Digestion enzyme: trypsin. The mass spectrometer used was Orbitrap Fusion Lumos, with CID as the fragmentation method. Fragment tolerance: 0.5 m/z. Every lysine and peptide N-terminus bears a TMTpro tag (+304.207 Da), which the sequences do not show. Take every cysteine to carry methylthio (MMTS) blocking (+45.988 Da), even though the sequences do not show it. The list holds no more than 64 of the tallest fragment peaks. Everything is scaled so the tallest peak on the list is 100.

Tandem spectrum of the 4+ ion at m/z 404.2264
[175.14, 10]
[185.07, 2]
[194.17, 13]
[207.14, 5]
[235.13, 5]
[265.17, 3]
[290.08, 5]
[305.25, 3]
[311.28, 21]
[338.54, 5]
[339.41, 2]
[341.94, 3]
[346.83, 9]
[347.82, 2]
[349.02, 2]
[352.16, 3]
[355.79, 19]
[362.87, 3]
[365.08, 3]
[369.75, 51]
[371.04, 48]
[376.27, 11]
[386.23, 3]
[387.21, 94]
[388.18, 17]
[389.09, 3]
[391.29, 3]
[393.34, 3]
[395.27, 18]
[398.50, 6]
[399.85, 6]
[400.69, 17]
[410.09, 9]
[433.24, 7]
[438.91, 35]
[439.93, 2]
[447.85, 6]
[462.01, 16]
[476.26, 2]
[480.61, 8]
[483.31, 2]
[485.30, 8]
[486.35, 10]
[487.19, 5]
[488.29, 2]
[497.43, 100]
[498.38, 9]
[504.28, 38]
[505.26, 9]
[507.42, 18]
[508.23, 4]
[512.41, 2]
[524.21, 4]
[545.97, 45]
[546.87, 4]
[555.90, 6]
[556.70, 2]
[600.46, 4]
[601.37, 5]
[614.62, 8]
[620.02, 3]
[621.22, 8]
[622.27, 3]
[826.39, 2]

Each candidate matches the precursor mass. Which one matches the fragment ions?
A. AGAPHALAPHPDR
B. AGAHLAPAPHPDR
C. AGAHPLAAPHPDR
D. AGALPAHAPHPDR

A, that is, AGAPHALAPHPDR. Matched fragment ions of the b and y series: 25 for A, 22 for B, 23 for C and 20 for D.

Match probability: 99%
Annotation:
175.14: y1
194.17: y3^2+
290.08: y2
311.28: y5^2+
346.83: y6^2+
369.75: b5^2+
371.04: y10^3+
376.27: b1
387.21: y3
388.18: y3 isotope
410.09: b10^3+
433.24: b2
438.91: y8^2+
462.01: b7^2+
486.35: b3-H2O
487.19: b3-H2O isotope
497.43: b8^2+
504.28: b3
505.26: b3 isotope
507.42: y9^2+
524.21: y4
545.97: b9^2+
555.90: y10^2+
601.37: b4
620.02: y12^2+
621.22: y5
622.27: y5 isotope